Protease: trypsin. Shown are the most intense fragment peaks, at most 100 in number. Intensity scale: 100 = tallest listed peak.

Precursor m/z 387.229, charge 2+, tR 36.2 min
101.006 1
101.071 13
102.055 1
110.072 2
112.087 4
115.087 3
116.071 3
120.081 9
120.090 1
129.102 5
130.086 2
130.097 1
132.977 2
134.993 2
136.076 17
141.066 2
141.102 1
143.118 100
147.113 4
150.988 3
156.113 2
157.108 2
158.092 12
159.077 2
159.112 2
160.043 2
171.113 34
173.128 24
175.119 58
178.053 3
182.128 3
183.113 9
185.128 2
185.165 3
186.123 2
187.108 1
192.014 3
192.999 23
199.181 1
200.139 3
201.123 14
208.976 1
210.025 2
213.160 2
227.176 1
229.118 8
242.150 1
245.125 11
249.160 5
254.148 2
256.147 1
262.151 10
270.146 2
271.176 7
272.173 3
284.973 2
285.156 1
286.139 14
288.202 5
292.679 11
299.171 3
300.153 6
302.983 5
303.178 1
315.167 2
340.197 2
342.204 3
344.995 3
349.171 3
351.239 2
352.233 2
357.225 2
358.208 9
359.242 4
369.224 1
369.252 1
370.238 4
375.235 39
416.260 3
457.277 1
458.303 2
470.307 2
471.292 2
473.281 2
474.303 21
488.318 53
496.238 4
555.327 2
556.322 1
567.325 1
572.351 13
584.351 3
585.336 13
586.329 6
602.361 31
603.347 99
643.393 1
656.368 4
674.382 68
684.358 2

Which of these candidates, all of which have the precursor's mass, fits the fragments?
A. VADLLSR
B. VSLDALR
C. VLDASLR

Select A (VADLLSR).

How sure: confident, 99%
Peak identities:
175.119	y1 +R
262.151	y2 +S
375.235	y3 +L
488.318	y4 +L
603.347	y5 +D
674.382	y6 +A
171.113	b2 +VA
286.139	b3 +D
157.108	y1-H2O
158.092	y1-NH3
245.125	y2-NH3
357.225	y3-H2O
358.208	y3-NH3
470.307	y4-H2O
471.292	y4-NH3
585.336	y5-H2O
656.368	y6-H2O
143.118	a2
173.128	int. LS-CO
183.113	int. LS-H2O
199.181	int. LL-CO
201.123	int. LS
227.176	int. LL
229.118	int. DL
300.153	int. ADL
342.204	int. DLL
112.087	imm. R-NH3